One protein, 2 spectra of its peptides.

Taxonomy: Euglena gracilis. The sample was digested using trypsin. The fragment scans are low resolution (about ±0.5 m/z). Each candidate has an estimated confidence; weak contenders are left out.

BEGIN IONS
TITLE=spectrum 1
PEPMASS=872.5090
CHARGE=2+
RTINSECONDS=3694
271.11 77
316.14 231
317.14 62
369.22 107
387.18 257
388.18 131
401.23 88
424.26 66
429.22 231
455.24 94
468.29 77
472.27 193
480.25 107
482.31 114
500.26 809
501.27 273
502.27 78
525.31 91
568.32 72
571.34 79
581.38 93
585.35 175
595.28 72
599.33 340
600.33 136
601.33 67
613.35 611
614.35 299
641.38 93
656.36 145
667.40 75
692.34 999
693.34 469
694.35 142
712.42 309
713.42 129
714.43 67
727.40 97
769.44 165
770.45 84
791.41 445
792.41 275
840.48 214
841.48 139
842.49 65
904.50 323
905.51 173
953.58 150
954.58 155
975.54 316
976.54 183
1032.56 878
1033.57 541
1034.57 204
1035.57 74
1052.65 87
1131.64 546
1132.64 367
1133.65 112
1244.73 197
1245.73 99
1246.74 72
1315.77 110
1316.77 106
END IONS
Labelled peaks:
| m/z | ion |
|---|---|
| 480.25 | y4 |
| 692.34 | y6 +PD |
| 791.41 | y7 +V |
| 904.50 | y8 +L |
| 975.54 | y9 +A |
| 1032.56 | y10 +G |
| 1131.64 | y11 +V |
| 1244.73 | y12 +I |
| 1315.77 | y13 +A |
| 316.14 | b3 +LAM |
| 429.22 | b4 +L |
| 500.26 | b5 +A |
| 613.35 | b6 +I |
| 712.42 | b7 +V |
| 769.44 | b8 +G |
| 840.48 | b9 +A |
| 953.58 | b10 +L |
| 1052.65 | b11 +V |
| 482.31 | b5-H2O |
| 401.23 | a4 |
| 472.27 | a5 |
| 585.35 | a6 |
| 501.27 | b5 isotope |
| 614.35 | b6 isotope |
| 693.34 | y6 isotope |
| 713.42 | b7 isotope |
| 770.45 | b8 isotope |
| 792.41 | y7 isotope |
| 841.48 | b9 isotope |
| 905.51 | y8 isotope |
| 976.54 | y9 isotope |
| 1033.57 | y10 isotope |
| 1132.64 | y11 isotope |
| 1245.73 | y12 isotope |
| 1316.77 | y13 isotope |
Best hit: LAMLAIVGALVPDYLGK
Probability: 0.99

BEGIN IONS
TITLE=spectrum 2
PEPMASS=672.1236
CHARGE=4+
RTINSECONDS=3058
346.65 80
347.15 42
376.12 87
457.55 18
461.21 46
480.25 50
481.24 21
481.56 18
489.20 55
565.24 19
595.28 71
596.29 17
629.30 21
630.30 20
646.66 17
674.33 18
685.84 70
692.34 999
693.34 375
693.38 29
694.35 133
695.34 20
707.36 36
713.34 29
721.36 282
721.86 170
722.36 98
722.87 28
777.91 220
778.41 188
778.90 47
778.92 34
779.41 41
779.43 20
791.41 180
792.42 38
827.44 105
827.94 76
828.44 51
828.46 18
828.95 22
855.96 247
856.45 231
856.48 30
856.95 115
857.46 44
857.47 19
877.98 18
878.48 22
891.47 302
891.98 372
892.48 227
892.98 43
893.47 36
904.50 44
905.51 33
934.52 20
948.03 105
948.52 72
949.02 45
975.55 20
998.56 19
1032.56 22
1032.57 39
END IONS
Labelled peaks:
| m/z | ion |
|---|---|
| 480.25 | y4 |
| 595.28 | y5 +D |
| 692.34 | y6 +P |
| 346.65 | y6++ |
| 791.41 | y7 +V |
| 904.50 | y8 +L |
| 1032.57 | y10 +GA |
| 713.34 | b6 |
| 685.84 | b12++ |
| 721.36 | b13++ +A |
| 777.91 | b14++ +I |
| 827.44 | b15++ +V |
| 855.96 | b16++ +G |
| 891.98 | b17++ +A |
| 948.03 | b18++ +L |
| 481.24 | y4 isotope |
| 596.29 | y5 isotope |
| 693.34 | y6 isotope |
| 792.42 | y7 isotope |
Best hit: IAEVYHGRLAM[Oxidation]LAIVGALVPDYLGK
Probability: 0.99

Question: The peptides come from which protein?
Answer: Chloroplast light-harvesting complex I protein Lhca1 (A4QPI5).

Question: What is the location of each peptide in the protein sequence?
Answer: IAEVYHGRLAMLAIVGALVPDYLGK (389-413), LAMLAIVGALVPDYLGK (397-413).

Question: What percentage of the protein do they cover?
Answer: In residues: 25 of 1081, or 2%.